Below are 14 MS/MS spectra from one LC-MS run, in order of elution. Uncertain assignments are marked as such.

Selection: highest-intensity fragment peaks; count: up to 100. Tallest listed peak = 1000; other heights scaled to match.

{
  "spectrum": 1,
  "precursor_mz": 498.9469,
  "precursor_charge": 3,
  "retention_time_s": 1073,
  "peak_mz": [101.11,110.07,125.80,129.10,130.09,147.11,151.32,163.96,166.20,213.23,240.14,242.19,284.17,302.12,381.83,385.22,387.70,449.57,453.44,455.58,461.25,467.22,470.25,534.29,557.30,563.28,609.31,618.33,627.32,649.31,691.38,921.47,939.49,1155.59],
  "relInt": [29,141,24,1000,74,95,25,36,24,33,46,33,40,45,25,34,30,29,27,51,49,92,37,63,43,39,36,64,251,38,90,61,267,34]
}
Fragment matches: y_1 = 147.11, y_2 = 284.17, y_3 = 385.22, y_5 = 557.30, y_8 = 939.49, y_8^2 = 470.25, y_9^2 = 534.29, y_11^2 = 627.32, y_12^2 = 691.38, b_2 = 242.19, y_1-H2O = 129.10, y_1-NH3 = 130.09, y_8-H2O = 921.47, y_8-H2O^2 = 461.25, y_11-H2O^2 = 618.33, K immonium = 101.11, H immonium = 110.07
Plausible peptides:
1. LKGEKPEK(fo)TATHK, 80%

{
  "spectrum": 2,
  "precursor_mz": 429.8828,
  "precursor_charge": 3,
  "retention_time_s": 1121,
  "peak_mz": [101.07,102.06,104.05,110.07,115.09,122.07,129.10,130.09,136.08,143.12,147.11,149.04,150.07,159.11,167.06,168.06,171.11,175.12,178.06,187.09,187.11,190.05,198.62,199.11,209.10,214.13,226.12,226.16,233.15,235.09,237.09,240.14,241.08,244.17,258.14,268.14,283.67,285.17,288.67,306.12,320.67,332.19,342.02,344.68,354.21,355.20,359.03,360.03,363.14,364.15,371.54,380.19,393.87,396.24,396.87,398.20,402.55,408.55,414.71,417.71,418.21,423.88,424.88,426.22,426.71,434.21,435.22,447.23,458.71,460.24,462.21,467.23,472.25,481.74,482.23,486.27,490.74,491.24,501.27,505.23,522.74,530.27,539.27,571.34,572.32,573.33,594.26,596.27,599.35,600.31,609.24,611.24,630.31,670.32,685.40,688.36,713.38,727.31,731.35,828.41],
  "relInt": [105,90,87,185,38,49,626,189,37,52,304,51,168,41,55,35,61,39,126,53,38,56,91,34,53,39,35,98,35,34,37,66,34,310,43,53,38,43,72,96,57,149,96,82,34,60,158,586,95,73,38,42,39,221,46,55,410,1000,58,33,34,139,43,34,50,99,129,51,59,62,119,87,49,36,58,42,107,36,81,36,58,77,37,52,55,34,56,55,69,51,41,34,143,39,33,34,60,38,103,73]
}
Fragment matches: y_1 = 147.11, y_2 = 244.17, y_4 = 501.27, y_5 = 630.31, y_6 = 731.35, y_7 = 828.41, y_7^2 = 414.71, y_9^3 = 371.54, b_3 = 460.24, b_7^2 = 458.71, b_8^2 = 522.74, y_1-H2O = 129.10, y_1-NH3 = 130.09, y_2-H2O = 226.16, y_3-H2O = 354.21, y_3-NH3 = 355.20, b_2-CH4SO = 268.14, b_3-CH4SO = 396.24, b_4-H2O = 539.27, b_5-H2O^2 = 320.67, precursor-CH4SO^3 = 408.55, precursor-H2O^3 = 423.88, Q immonium = 101.07, E immonium = 102.06, M immonium = 104.05
Plausible peptides:
1. (fo)-M(ox)RKPTEEQPK, 60%
2. M(ox)RK(fo)PTEEQPK, 10%

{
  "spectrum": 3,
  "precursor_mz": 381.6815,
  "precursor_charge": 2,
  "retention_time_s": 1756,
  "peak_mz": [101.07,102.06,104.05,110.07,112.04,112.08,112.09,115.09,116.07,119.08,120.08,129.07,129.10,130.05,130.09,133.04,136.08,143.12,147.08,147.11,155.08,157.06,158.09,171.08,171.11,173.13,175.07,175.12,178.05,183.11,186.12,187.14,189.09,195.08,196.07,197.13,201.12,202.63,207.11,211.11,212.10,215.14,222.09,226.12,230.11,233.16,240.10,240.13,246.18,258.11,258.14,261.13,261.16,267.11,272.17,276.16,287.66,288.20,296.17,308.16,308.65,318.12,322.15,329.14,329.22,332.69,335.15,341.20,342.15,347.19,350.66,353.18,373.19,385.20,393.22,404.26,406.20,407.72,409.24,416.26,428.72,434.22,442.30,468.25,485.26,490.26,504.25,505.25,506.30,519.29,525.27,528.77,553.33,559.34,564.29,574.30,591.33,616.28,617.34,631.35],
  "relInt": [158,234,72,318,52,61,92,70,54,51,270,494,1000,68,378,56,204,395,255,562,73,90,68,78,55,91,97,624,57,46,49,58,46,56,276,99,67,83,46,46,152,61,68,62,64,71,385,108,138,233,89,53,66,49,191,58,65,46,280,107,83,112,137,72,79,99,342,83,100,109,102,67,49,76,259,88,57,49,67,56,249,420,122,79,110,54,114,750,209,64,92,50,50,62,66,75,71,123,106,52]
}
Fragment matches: y_1 = 175.12, y_2 = 335.15, y_3 = 434.22, y_4 = 505.25, b_2 = 171.08, b_3 = 258.11, b_4 = 329.14, y_1-NH3 = 158.09, y_2-NH3 = 318.12, b_3-H2O = 240.10, a_3 = 230.11, internal SAV-H2O = 240.13, internal SAV = 258.14, R-NH3 immonium = 112.09, C(cam) immonium = 133.04
Plausible peptides:
1. (fo)-AASAVC(cam)R, 85%

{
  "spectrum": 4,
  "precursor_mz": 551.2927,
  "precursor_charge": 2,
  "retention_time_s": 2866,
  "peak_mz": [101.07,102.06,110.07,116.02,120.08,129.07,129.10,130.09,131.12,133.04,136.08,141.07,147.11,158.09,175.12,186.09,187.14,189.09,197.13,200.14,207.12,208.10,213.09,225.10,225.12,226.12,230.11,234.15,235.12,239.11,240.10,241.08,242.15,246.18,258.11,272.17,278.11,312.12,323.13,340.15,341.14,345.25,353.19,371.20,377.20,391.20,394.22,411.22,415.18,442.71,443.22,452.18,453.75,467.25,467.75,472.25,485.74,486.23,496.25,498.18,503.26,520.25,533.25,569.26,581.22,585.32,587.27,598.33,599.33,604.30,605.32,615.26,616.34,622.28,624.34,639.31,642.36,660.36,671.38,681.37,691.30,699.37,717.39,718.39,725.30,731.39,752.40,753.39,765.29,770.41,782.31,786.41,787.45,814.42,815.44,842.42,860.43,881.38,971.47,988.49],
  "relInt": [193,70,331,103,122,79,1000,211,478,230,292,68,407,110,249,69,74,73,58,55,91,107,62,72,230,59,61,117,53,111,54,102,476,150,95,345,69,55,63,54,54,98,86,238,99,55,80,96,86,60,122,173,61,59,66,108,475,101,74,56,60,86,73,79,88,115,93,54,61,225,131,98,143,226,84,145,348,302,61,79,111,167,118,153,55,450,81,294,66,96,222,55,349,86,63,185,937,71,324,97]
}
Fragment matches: y_1 = 147.11, y_2 = 246.18, y_3 = 345.25, y_6 = 660.36, y_7 = 731.39, y_8 = 860.43, y_9 = 988.49, b_2 = 242.15, y_1-H2O = 129.10, y_1-NH3 = 130.09, y_5-H2O = 585.32, y_8-H2O = 842.42, y_9-NH3 = 971.47, y_9-H2O^2 = 485.74, y_9-NH3^2 = 486.23, b_2-NH3 = 225.12, internal EAG-H2O = 240.10, internal EAG = 258.11, internal GT(fo)EV = 415.18, Q immonium = 101.07, E immonium = 102.06
Plausible peptides:
1. IQEAGT(fo)EVVK, 85%

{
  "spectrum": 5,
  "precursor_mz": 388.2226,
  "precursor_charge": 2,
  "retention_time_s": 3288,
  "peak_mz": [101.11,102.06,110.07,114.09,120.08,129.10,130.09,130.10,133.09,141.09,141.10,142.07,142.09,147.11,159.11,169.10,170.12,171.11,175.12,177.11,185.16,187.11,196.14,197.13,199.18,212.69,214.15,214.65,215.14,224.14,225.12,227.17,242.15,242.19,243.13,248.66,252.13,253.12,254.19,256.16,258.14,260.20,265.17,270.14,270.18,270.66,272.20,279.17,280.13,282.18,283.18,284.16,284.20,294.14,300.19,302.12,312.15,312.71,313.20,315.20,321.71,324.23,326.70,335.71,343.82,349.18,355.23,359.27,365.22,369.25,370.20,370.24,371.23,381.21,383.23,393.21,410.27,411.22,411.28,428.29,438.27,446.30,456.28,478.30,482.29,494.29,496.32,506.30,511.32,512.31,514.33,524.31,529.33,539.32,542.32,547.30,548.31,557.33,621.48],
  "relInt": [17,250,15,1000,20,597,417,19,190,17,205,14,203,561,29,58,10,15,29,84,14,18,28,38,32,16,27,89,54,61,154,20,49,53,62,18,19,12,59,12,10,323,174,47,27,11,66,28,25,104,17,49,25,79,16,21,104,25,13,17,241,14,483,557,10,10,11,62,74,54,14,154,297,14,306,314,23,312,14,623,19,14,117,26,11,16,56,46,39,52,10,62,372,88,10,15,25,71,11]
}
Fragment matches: y_1 = 147.11, y_2 = 294.14, y_3 = 393.21, b_3 = 284.16, b_4 = 383.23, b_5 = 482.29, y_1-H2O = 129.10, y_1-NH3 = 130.09, y_4-CH4SO = 428.29, b_4-H2O = 365.22, a_3 = 256.16, a_4 = 355.23, K immonium = 101.11
Plausible peptides:
1. (fo)-GVVVVM(ox)K, 85%

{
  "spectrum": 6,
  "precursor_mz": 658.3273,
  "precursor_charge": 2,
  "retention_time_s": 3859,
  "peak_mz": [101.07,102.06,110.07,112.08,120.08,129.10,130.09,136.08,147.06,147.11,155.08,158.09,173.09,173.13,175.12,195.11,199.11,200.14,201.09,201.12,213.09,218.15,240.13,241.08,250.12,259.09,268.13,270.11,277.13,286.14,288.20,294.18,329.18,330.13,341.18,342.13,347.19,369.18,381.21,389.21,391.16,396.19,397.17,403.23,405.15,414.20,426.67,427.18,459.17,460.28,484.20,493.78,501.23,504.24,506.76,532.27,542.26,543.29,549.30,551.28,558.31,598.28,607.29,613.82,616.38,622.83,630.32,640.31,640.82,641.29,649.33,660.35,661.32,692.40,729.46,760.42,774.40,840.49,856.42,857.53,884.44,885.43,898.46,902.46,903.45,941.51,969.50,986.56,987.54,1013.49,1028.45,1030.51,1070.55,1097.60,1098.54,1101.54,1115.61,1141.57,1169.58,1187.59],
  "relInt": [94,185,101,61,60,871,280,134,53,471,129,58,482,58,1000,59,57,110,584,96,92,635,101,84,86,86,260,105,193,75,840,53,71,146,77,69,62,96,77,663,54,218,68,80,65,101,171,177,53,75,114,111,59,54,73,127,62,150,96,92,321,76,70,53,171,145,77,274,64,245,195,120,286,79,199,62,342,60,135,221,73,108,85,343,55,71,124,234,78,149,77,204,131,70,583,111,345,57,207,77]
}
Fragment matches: y_1 = 175.12, y_2 = 288.20, y_3 = 403.23, y_4 = 532.27, y_5 = 661.32, y_6 = 774.40, y_7 = 902.46, y_8 = 1030.51, b_2 = 286.14, b_3 = 414.20, b_4 = 542.26, b_8 = 1028.45, y_1-NH3 = 158.09, y_7-H2O = 884.44, y_7-NH3 = 885.43, y_8-NH3 = 1013.49, y_8-H2O^2 = 506.76, b_2-H2O = 268.13, b_3-H2O = 396.19, b_3-NH3 = 397.17, precursor-H2O^2 = 649.33, Q immonium = 101.07, E immonium = 102.06
Plausible peptides:
1. (fo)-EKQQLEEDLR, 65%
2. EK(fo)QQLEEDLR, 15%

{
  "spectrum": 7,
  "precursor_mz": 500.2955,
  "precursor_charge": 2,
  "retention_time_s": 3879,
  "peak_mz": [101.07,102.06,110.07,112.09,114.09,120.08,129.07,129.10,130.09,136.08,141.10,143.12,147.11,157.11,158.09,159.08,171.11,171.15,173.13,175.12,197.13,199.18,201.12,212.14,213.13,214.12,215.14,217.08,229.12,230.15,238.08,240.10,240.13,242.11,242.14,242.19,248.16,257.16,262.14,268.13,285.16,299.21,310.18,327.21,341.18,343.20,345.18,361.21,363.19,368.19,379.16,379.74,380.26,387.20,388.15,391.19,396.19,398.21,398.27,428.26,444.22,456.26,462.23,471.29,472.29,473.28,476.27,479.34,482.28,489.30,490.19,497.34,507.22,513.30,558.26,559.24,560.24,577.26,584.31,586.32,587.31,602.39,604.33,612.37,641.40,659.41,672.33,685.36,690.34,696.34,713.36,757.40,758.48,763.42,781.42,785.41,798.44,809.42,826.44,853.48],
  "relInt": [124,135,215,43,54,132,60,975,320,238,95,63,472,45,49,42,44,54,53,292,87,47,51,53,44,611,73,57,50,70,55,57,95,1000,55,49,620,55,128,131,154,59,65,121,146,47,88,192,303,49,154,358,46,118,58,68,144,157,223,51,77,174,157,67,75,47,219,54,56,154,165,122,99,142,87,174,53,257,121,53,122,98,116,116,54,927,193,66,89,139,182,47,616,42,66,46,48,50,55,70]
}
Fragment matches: y_1 = 147.11, y_2 = 262.14, y_3 = 361.21, y_4 = 489.30, y_5 = 602.39, y_6 = 659.41, y_7 = 758.48, y_7^2 = 379.74, b_3 = 242.11, b_4 = 341.18, b_9 = 853.48, y_1-H2O = 129.10, y_1-NH3 = 130.09, y_3-H2O = 343.20, y_4-H2O = 471.29, y_6-H2O = 641.40, a_3 = 214.12, internal GIK = 299.21, internal VGIK = 398.27
Plausible peptides:
1. (fo)-GGVVGIKVDK, 90%

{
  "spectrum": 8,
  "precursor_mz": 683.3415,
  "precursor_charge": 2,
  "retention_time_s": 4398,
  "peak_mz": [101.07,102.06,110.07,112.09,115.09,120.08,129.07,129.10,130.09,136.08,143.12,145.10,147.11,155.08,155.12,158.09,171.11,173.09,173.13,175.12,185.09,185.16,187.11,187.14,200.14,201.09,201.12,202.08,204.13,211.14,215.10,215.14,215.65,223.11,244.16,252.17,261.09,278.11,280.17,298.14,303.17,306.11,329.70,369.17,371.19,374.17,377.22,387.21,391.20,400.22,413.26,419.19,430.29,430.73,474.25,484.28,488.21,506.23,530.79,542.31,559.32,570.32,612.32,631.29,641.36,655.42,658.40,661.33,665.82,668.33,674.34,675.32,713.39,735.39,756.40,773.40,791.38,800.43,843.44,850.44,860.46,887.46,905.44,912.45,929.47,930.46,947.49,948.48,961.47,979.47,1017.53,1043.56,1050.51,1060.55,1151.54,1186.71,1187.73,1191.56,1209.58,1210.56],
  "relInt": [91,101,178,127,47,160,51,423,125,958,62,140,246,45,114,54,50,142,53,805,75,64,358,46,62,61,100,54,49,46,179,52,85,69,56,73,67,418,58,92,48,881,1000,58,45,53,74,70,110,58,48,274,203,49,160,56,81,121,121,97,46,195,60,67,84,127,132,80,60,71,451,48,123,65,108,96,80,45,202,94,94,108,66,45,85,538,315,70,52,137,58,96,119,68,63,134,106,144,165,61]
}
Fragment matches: y_1 = 175.12, y_3 = 430.29, y_4 = 559.32, y_5 = 658.40, y_5^2 = 329.70, y_6^2 = 387.21, y_7 = 860.46, y_7^2 = 430.73, y_8 = 947.49, y_8^2 = 474.25, y_9^2 = 530.79, y_10^2 = 612.32, b_2 = 306.11, b_3 = 419.19, b_4 = 506.23, b_10 = 1191.56, y_1-NH3 = 158.09, y_3-NH3 = 413.26, y_4-NH3 = 542.31, y_6-NH3 = 756.40, y_7-NH3 = 843.44, y_8-H2O = 929.47, y_8-NH3 = 930.46, y_9-NH3 = 1043.56, b_4-H2O = 488.21, a_2 = 278.11, a_3 = 391.20, precursor-H2O^2 = 674.34, internal LS-CO = 173.13, internal DV-CO = 187.11, internal LS = 201.12, internal DV = 215.10, E immonium = 102.06, R-NH3 immonium = 112.09, Y immonium = 136.08
Plausible peptides:
1. (fo)-NYLSSDVEVRR, 90%

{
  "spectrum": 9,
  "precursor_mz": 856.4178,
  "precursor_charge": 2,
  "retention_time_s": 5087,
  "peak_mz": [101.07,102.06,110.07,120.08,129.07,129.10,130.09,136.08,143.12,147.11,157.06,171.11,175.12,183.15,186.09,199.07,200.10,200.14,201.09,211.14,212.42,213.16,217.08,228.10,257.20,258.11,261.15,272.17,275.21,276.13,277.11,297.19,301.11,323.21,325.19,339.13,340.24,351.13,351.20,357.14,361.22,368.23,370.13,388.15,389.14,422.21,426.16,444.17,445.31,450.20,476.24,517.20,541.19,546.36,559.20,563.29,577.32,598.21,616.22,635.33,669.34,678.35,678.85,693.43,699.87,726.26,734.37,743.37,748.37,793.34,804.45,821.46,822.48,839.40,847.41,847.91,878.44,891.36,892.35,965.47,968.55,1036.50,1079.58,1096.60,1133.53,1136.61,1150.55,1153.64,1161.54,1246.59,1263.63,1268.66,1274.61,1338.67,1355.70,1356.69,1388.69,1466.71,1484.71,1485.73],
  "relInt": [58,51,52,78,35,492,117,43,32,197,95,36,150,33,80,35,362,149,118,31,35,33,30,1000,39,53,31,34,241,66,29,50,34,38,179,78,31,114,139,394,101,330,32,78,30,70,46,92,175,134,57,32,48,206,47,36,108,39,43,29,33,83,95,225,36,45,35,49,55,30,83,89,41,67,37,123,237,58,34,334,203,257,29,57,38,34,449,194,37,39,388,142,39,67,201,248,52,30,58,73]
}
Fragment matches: y_1 = 147.11, y_2 = 275.21, y_4 = 445.31, y_5 = 546.36, y_6 = 693.43, y_8 = 968.55, y_9 = 1096.60, y_10 = 1153.64, y_10^2 = 577.32, y_11 = 1268.66, y_12 = 1355.70, y_12^2 = 678.35, b_2 = 157.06, b_3 = 228.10, b_4 = 357.14, b_5 = 444.17, b_6 = 559.20, b_7 = 616.22, b_9 = 891.36, y_1-H2O = 129.10, y_1-NH3 = 130.09, y_2-H2O = 257.20, y_7-NH3 = 804.45, y_9-NH3 = 1079.58, y_10-NH3 = 1136.61, y_12-NH3 = 1338.67, y_13-H2O = 1466.71, b_4-H2O = 339.13, b_5-H2O = 426.16, b_6-H2O = 541.19, b_7-H2O = 598.21, b_8-H2O = 726.26, a_2 = 129.07, a_3 = 200.10, precursor-H2O^2 = 847.41, precursor-NH3^2 = 847.91, internal GI-CO = 143.12, internal GI = 171.11, internal GQ = 186.09, internal AE = 201.09, internal GAE = 258.11, internal QF = 276.13, internal DGQ = 301.11, internal SDGQ = 388.15, Q immonium = 101.07, E immonium = 102.06, F immonium = 120.08, y_12^2 M+1 = 678.85, y_12 M+1 = 1356.69
Plausible peptides:
1. (fo)-AGAESDGQFQFTGIKK, 85%

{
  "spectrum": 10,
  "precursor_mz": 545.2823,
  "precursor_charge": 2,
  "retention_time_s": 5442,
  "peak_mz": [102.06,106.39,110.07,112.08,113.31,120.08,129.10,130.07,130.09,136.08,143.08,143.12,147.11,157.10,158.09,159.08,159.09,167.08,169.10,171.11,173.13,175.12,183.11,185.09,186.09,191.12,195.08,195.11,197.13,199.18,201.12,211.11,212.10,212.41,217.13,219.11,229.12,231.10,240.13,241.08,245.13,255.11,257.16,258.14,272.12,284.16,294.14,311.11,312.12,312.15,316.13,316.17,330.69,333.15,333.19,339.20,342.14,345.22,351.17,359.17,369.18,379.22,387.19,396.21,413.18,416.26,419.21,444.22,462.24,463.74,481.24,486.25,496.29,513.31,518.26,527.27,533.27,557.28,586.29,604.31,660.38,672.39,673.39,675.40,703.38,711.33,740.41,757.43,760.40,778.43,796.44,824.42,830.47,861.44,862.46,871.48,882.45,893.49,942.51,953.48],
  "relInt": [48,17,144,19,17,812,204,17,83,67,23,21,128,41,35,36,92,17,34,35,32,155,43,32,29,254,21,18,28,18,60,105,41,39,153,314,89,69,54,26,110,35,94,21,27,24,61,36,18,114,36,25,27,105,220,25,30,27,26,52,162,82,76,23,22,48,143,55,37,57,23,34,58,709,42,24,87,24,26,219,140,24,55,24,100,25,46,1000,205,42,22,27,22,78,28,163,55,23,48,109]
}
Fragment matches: y_1 = 147.11, y_2 = 333.19, y_3 = 462.24, y_4 = 533.27, y_5 = 604.31, y_6 = 703.38, y_7 = 760.40, y_8 = 861.44, b_2 = 229.12, b_4 = 387.19, b_5 = 486.25, y_1-H2O = 129.10, y_1-NH3 = 130.09, y_2-NH3 = 316.17, y_3-H2O = 444.22, y_5-H2O = 586.29, y_5-NH3^2 = 294.14, b_2-H2O = 211.11, b_3-H2O = 312.15, b_4-H2O = 369.18, a_2 = 201.12, internal TGV-H2O = 240.13, internal TGV = 258.14, internal AAE = 272.12, E immonium = 102.06, W immonium = 159.09
Plausible peptides:
1. (fo)-VTTGVAAEWK, 90%

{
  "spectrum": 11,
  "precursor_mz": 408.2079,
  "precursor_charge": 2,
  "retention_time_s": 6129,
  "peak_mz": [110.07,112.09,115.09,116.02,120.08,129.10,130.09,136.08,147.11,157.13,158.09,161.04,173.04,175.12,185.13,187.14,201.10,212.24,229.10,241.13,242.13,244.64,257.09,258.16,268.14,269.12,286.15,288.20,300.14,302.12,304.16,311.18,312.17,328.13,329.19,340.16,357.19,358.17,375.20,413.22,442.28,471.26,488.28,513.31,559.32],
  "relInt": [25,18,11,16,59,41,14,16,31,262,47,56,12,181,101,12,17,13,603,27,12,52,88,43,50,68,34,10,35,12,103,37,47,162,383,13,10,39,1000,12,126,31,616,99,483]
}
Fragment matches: y_1 = 147.11, y_3 = 375.20, y_4 = 488.28, y_4^2 = 244.64, y_5 = 559.32, b_2 = 257.09, b_3 = 328.13, y_1-H2O = 129.10, y_1-NH3 = 130.09, y_3-H2O = 357.19, y_3-NH3 = 358.17, y_4-NH3 = 471.26, a_1 = 116.02, a_2 = 229.10, a_3 = 300.14, internal LA-CO = 157.13, internal LA = 185.13
Plausible peptides:
1. C(pyrocam)LAINNK, 60%

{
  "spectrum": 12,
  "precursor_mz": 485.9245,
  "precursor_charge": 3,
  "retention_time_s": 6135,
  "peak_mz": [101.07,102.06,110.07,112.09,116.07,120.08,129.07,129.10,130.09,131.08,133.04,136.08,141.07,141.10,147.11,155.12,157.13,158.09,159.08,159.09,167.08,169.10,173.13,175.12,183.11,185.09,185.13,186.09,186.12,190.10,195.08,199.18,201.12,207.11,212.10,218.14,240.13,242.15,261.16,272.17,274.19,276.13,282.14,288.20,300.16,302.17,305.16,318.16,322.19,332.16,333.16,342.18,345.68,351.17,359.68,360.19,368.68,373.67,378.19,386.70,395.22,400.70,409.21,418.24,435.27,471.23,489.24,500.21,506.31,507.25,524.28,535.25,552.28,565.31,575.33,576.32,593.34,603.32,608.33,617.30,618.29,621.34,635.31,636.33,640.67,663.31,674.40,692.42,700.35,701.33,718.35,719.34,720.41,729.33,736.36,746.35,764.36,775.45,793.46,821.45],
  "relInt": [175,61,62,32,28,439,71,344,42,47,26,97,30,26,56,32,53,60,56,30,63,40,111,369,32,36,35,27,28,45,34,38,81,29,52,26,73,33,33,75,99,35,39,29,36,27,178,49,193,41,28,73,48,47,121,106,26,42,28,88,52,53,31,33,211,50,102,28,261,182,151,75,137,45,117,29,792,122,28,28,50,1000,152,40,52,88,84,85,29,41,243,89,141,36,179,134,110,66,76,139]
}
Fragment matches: y_1 = 175.12, y_2 = 322.19, y_3 = 435.27, y_3^2 = 218.14, y_4 = 506.31, y_5 = 621.34, y_6 = 720.41, y_7 = 821.45, b_2 = 186.12, b_4 = 360.19, b_5 = 507.25, b_6 = 635.31, b_6^2 = 318.16, b_7 = 736.36, b_7^2 = 368.68, y_1-NH3 = 158.09, y_2-NH3 = 305.16, y_3-NH3 = 418.24, y_5-H2O = 603.32, y_5-H2O^2 = 302.17, b_2-NH3 = 169.10, b_4-H2O = 342.18, b_5-H2O = 489.24, b_6-H2O = 617.30, b_6-NH3 = 618.29, b_7-H2O = 718.35, b_7-NH3 = 719.34, b_7-H2O^2 = 359.68, b_8-H2O^2 = 409.21, internal AL-CO = 157.13, internal TV-CO = 173.13, internal TV-H2O = 183.11, internal AL = 185.13, internal TV = 201.12, internal LF = 261.16, internal FQ = 276.13, internal S(fo)AL-H2O = 282.14, internal S(fo)AL = 300.16, Q immonium = 101.07, R-NH3 immonium = 112.09, F immonium = 120.08
Plausible peptides:
1. KGSSFQTVS(fo)ALFR, 80%

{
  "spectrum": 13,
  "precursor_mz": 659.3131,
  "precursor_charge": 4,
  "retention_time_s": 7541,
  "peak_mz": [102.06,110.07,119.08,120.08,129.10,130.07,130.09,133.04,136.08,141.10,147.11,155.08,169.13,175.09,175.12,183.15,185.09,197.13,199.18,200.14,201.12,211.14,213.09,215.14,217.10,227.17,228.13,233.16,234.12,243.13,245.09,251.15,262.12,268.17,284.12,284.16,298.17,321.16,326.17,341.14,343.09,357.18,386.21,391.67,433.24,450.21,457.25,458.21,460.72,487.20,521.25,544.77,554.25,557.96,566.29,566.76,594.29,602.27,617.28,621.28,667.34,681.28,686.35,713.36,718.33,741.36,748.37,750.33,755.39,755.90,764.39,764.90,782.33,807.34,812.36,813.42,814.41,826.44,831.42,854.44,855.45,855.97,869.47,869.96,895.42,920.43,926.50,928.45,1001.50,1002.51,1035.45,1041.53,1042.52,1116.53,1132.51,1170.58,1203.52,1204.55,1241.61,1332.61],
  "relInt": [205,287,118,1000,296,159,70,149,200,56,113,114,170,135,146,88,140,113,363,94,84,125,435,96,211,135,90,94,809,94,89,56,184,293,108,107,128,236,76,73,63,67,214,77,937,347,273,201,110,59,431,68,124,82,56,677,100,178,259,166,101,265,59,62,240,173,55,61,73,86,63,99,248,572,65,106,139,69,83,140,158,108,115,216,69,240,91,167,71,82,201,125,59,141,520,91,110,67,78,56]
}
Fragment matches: y_1 = 147.11, y_2 = 321.16, y_4 = 621.28, y_5 = 750.33, y_6 = 807.34, y_7 = 920.43, y_7^2 = 460.72, y_8 = 1035.45, y_9 = 1132.51, y_9^2 = 566.76, y_10^2 = 602.27, b_2 = 262.12, b_8 = 928.45, y_1-H2O = 129.10, y_1-NH3 = 130.09, b_2-NH3 = 245.09, a_2 = 234.12, internal APD = 284.12, internal PDI = 326.17, internal NLE = 357.18, E immonium = 102.06, H immonium = 110.07, F immonium = 120.08, Y immonium = 136.08
Plausible peptides:
1. NFDTSLHIFNLEAPDIGEYHC(pam)K, 90%

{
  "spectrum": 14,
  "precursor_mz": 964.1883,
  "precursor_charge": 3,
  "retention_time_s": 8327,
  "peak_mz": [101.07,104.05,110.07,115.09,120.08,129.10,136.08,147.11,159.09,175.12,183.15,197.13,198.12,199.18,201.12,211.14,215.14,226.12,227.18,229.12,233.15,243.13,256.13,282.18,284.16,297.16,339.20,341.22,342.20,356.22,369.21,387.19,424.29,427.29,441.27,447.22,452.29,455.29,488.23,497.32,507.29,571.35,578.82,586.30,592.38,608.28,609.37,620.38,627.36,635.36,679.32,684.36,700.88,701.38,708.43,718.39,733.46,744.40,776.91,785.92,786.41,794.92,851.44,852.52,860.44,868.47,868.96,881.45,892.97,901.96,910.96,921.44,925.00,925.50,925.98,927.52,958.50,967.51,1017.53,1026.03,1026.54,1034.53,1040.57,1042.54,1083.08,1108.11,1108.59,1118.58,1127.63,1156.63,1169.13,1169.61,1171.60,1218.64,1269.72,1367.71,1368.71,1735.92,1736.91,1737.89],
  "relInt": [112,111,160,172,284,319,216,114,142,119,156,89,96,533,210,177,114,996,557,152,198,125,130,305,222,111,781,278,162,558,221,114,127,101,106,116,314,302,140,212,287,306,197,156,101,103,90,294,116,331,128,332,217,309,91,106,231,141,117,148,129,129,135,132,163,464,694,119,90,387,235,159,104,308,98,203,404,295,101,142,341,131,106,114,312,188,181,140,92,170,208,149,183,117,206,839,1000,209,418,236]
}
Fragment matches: no ion series assigned
Plausible peptides: unknown

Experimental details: The specimen is from Mus musculus. Proteins were cut into peptides with trypsin.